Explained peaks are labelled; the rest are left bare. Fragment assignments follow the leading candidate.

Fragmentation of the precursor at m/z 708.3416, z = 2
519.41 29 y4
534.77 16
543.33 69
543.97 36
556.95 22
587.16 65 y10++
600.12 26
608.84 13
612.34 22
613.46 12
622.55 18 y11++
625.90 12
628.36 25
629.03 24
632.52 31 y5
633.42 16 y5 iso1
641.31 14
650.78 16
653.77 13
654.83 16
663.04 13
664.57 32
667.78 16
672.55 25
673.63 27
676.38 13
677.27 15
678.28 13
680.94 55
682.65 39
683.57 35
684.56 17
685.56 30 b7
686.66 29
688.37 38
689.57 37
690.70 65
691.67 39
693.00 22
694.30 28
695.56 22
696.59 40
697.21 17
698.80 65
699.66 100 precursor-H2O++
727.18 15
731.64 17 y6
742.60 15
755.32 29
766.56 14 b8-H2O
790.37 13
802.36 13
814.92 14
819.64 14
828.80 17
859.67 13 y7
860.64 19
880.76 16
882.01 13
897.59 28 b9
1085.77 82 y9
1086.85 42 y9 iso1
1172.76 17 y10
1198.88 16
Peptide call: DGASPEQVLNETR
Certainty: 0.99
Not ruled out: none close
Chemical formula: C57H94N18O24; Theoretical neutral mass: 1414.6688 Da; Precursor error: -0.1 ppm; Bond coverage: 7 of 12; Order not fixed by the main ion series: D1-G2, P5-E6, N10-R13

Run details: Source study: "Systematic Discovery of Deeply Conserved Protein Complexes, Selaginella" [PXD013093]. The sample under study is from Selaginella moellendorffii. The sample: run type: fraction series; material: green tissue; extract: native protein extract, size exclusion chromatography; fraction: SEC fraction 12. Enzymatic digestion was performed using trypsin. Instrument used: Orbitrap Fusion Lumos. Fragment masses are of low resolution, good to about 0.5 m/z.